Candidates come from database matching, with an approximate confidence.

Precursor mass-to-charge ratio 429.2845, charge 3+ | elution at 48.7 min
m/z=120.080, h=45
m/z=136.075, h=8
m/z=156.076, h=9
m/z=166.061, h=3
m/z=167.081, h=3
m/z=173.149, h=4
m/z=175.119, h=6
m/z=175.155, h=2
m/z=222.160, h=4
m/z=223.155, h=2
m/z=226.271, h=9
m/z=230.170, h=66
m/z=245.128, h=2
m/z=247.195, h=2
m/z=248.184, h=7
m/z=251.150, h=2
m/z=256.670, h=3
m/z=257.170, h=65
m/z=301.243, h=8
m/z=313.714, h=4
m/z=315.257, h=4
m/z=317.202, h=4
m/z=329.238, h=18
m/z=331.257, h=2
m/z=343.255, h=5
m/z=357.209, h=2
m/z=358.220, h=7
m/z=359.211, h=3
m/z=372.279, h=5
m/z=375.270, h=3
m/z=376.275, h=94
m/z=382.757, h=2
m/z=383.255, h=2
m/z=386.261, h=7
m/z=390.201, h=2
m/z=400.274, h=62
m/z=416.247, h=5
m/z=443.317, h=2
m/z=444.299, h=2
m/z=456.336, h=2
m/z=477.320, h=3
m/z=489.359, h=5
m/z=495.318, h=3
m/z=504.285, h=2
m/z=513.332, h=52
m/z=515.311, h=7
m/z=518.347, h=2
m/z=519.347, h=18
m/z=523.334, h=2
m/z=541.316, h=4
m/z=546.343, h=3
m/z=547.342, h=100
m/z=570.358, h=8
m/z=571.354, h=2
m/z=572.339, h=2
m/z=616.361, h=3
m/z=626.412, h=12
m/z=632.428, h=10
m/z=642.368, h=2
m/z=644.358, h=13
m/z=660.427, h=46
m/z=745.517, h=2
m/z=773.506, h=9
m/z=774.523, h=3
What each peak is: y1 +K[TMT6plex] at 376.275 | y2 +H at 513.332 | y2++ at 257.170 | y3 +L at 626.412 | y3++ at 313.714 | b1 +[TMT6plex]-V at 329.238 | b2 +A at 400.274 | b3 +F at 547.342 | b4 +L at 660.427 | b5 +L at 773.506 | a1 at 301.243 | a2 at 372.279 | a3 at 519.347 | a4 at 632.428 | a5 at 745.517 | int(LH-CO) at 223.155 | int(LH) at 251.150 | imm. F at 120.080 | intact tag at 230.170
Call: [TMT6plex]-VAFLLHK[TMT6plex] [very likely, 95%]
Modified residues: a TMT 6/10/11-plex tag on the N-terminus and a TMT 6/10/11-plex tag on K7 | Monoisotopic mass: 1284.8324 Da | Mass error: -0.5 ppm | Backbone bonds with an ion: 6 of 6 | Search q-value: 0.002 | Protein match: Centromere protein L (CENPL, Q8N0S6) | Order not fixed by the main ion series: none

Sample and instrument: Biological source: Homo sapiens. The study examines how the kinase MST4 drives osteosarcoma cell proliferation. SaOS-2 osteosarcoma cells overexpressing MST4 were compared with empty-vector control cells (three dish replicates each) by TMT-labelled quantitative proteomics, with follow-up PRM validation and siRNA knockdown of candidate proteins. Sample conditions: strain: SaOS-2; material: osteosarcoma cells; tmt mix: MST4 overexpression and empty vector control, three replicates each. enzyme=trypsin. Setup: Orbitrap Fusion, HCD.